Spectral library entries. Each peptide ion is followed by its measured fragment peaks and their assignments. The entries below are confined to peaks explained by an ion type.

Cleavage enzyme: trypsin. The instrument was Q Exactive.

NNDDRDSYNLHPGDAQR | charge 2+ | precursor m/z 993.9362
157.109/2.3% "y1-H2O", 158.093/1.5% "y1-NH3", 175.119/26.4% "y1", 200.103/1.9% "internal AQ", 229.093/1.1% "b2", 270.108/5.6% "internal PGD",
286.151/1.6% "y2-NH3", 303.178/2.3% "y2", 341.145/2.8% "internal PGDA", 357.188/1.4% "y3-NH3", 374.214/100.0% "y3", 469.202/1.9% "internal PGDAQ",
489.241/2.4% "y4", 546.265/1.5% "y5", 615.247/5.7% "b5", 626.290/11.8% "y6-NH3", 643.316/41.7% "y6", 713.251/1.7% "b6-NH3",
730.275/24.1% "b6", 762.369/1.4% "y7-H2O", 764.872/8.5% "y13^2+", 780.371/10.5% "y7", 817.305/1.7% "b7", 822.374/7.0% "y14^2+",
893.460/6.3% "y8", 985.425/16.2% "prec-NH3^2+", 990.467/2.0% "y9-NH3", 1007.504/2.8% "y9", 1094.410/5.5% "b9", 1170.564/1.8% "y10",
1207.497/6.2% "b10", 1257.598/22.3% "y11", 1316.564/5.8% "a11", 1327.526/6.1% "b11-NH3", 1344.555/23.6% "b11", 1354.612/4.9% "y12-H2O",
1372.632/2.4% "y12", 1596.635/7.3% "b14-NH3", 1613.657/33.0% "b14", 1812.748/4.9% "b16"
Certainty: very strong, 99%

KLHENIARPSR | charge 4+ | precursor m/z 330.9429
102.055/40.2% "immonium E", 110.071/100.0% "immonium H", 112.087/8.8% "immonium R-NH3", 175.119/18.5% "y1", 262.152/4.2% "y2", 293.675/4.1% "y5^2+",
342.179/4.0% "y3-NH3", 350.217/3.8% "y6^2+", 359.204/29.2% "y3", 362.217/9.4% "b3-NH3", 380.195/4.1% "internal LHE", 407.239/3.4% "y7^2+",
471.761/3.3% "y8^2+", 498.279/4.0% "y4-NH3", 540.294/1.7% "y9^2+", 569.313/13.8% "y5-NH3", 605.306/4.2% "b5-NH3"
Certainty: very strong, 99%